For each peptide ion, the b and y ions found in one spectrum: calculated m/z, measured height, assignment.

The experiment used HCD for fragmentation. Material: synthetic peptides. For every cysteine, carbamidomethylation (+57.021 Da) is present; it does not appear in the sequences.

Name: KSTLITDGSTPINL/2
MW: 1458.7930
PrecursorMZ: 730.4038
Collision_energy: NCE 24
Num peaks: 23
132.102 30 y1
216.134 10 b2
246.145 879 y2
317.182 10 b3
359.229 30 y3
430.266 90 b4
456.282 999 y4
502.767 20 b10^2
543.350 360 b5
551.293 120 b11^2
557.329 80 y5
607.835 90 b12^2
644.398 100 b6
664.856 180 b13^2
701.383 30 y7
759.425 120 b7
903.478 100 b9
917.457 140 y9
1004.526 959 b10
1030.542 30 y10
1101.579 20 b11
1214.663 649 b12
1328.706 20 b13

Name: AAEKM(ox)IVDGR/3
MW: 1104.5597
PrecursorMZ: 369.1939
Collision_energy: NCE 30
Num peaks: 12
143.081 240 b2
175.119 130 y1
232.140 999 y2
347.167 909 y3
400.219 130 b4
417.729 140 y7^2
446.236 380 y4
517.769 120 y9^2
547.254 180 b5
559.320 280 y5
660.339 90 b6
706.355 220 y6

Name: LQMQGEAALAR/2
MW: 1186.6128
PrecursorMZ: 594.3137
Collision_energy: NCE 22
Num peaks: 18
175.119 90 y1
242.150 999 b2
246.156 50 y2
359.240 40 y3
373.190 120 b3
408.222 20 y8^2
430.277 60 y4
473.742 150 y9^2
501.249 80 b4
501.314 70 y5
537.772 80 y10^2
630.357 30 y6
687.378 360 y7
815.437 260 y8
829.387 30 b8
942.471 30 b9
946.477 809 y9
1013.508 20 b10

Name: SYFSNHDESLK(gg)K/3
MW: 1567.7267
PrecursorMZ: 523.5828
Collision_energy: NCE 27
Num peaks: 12
147.113 20 y1
251.103 100 b2
389.251 30 y2
485.751 40 y7^2
542.773 50 y8^2
586.289 200 y9^2
589.367 20 y4
659.823 999 y10^2
718.409 20 y5
741.355 40 y11^2
833.436 30 y6
970.495 10 y7